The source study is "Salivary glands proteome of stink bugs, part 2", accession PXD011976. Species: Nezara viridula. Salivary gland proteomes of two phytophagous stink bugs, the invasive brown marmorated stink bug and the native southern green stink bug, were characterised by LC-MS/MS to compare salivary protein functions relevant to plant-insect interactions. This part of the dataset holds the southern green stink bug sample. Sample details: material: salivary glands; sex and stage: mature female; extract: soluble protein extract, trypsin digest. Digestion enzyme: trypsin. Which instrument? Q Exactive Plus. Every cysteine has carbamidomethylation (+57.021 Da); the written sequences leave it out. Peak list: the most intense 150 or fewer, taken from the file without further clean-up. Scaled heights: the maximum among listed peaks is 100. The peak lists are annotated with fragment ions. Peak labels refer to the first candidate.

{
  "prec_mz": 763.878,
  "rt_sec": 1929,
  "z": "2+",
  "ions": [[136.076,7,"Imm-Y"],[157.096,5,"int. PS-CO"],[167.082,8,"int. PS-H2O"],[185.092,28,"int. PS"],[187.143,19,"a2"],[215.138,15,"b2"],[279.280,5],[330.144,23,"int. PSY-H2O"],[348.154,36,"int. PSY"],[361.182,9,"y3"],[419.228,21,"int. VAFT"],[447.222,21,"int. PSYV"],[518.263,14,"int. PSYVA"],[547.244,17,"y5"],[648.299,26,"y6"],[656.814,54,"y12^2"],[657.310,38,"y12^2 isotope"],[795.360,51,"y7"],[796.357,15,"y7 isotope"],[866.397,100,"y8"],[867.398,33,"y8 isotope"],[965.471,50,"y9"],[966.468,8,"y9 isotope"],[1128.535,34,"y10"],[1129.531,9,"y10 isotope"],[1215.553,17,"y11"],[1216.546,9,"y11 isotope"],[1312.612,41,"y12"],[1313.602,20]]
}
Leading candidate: ITPSYVAFTGEGER (very strong, 99%)
Calculated mass: 1525.7413 Da
Share of listed intensity explained: 97%
Neutral mass: 1525.741 Da
Order not fixed by the main ion series: I1-T2, G10-E11, G12-R14